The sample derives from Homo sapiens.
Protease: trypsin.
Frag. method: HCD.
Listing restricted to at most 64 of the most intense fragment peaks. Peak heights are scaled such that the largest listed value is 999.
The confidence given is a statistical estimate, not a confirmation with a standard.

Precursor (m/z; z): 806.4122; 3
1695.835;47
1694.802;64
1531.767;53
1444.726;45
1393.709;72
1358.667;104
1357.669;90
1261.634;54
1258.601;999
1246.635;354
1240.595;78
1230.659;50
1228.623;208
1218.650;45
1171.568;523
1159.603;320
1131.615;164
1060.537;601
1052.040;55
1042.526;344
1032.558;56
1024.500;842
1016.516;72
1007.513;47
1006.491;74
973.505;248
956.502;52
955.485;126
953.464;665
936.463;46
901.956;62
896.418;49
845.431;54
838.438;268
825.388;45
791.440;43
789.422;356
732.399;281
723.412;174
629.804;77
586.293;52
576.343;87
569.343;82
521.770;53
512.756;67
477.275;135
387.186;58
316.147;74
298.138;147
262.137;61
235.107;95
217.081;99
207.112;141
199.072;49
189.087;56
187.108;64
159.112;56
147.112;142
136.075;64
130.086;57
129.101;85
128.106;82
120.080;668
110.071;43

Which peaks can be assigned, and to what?
147.11  y1
477.28  y4
576.34  y5
723.41  y6
838.44  y7
953.46  y8
1024.50  y9
512.76  y9++
1171.57  y10
586.29  y10++
1258.60  y11
629.80  y11++
1357.67  y12
569.34  b5
732.40  b6
789.42  b7
973.51  b9
1060.54  b10
1159.60  b11
1246.64  b12
1393.71  b13
1694.80  b16
129.10  y1-H2O
130.09  y1-NH3
1006.49  y9-H2O
1240.60  y11-H2O
1042.53  b10-H2O
521.77  b10-H2O++
1228.62  b12-H2O
128.11  a1
1131.62  a11
1218.65  a12
159.11  internal SV-CO
187.11  internal SV
207.11  internal SF-CO
235.11  internal SF
120.08  immonium F
136.08  immonium Y
1358.67  y12 M+1

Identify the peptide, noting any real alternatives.
  (+42.01)-LGSRLYGPSSVSFADDFVRSSK, 99%